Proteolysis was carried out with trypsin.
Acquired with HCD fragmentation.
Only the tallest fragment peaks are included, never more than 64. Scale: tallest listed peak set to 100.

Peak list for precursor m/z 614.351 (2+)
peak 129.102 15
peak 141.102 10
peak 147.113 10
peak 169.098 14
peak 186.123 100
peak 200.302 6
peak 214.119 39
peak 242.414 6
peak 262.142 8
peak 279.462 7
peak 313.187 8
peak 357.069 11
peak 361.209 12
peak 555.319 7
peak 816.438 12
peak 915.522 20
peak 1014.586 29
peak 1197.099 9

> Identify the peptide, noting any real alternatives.
NVVVDNLIVDK, 99%

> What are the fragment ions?
  147.113 y1
  262.142 y2
  361.209 y3
  816.438 y7
  915.522 y8
  1014.586 y9
  214.119 b2
  313.187 b3
  129.102 y1-H2O
  186.123 a2